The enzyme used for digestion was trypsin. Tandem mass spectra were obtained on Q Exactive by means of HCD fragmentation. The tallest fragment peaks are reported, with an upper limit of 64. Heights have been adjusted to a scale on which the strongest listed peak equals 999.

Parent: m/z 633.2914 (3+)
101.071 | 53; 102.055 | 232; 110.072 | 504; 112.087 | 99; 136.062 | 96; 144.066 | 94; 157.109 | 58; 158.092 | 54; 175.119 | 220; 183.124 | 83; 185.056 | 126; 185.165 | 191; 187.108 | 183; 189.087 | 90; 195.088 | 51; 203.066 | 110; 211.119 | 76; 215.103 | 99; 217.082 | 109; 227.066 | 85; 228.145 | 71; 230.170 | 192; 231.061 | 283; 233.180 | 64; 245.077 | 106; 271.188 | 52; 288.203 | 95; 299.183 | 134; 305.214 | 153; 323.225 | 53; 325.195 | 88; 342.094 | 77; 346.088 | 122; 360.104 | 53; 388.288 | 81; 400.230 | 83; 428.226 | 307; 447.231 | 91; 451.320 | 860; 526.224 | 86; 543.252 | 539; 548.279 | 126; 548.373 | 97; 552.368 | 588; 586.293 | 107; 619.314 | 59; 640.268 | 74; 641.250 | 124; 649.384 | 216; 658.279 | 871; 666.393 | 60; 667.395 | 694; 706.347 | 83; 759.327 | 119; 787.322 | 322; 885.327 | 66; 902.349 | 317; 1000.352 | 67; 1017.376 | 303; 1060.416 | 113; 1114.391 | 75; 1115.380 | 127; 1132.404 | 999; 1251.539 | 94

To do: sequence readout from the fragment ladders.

Given a precursor m/z of 633.2914 and a charge of 3+, the neutral mass equals 1896.852 Da.

Reading from the C-terminal end, the y series starts at water plus a proton (19.018):
y1 451.320: +432.302 = K(+304.21)
y2 552.368: +101.048 = T
y3 667.395: +115.027 = D
Interval from the last y ion to the full peptide (MH+): 1230.46 = a stretch of undetermined residues

Reading the b ions from the N-terminus, with a proton (1.007) as the start:
b2 228.145: +227.138 = a gap consistent with A + R, or L/I + N, or Q + V
b3 299.183: +71.038 = A
b4 428.226: +129.043 = E
b5 543.252: +115.026 = D
b6 658.279: +115.027 = D
b7 787.322: +129.043 = E
b8 902.349: +115.027 = D
b9 1017.376: +115.027 = D
b10 1132.404: +115.028 = D

From b 1132.404, y 667.395 and the neutral mass: 99.07 = V

Putting the steps together: [227.138 Da]AEDDEDDDVDTK(+304.21). This is not a full sequence.

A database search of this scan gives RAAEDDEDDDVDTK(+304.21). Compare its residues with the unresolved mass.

227.138 = RA (calculated 227.138)
Its calculated mass is 1896.851 Da, and the precursor gives 1896.852.

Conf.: almost certain, 99%
What each peak is: b10 (1132.404) | b6 (658.279) | y1 (451.320) | y3 (667.395) | y2 (552.368) | b5 (543.252) | b7 (787.322) | b8 (902.349) | b4 (428.226) | b9 (1017.376) | int DD (231.061) | imm. E (102.055) | y3-H2O (649.384) | int DV-CO (187.108) | intact tag (305.214) | b3 (299.183) | b10-NH3 (1115.380) | b6-NH3 (641.250) | int DDD (346.088) | a7 (759.327) | int DD-CO (203.066) | int DT (217.082) | int ED (245.077) | int DV (215.103) | imm. R-NH3 (112.087) | int DT-CO (189.087) | y3-H2O++ (325.195) | b5-NH3 (526.224) | int ED-H2O (227.066) | a4 (400.230) | int EDD-H2O (342.094) | b2-NH3 (211.119) | b10-H2O (1114.391) | b6-H2O (640.268) | b2 (228.145) | b9-NH3 (1000.352) | b8-NH3 (885.327) | int EDD (360.104) | a3 (271.188)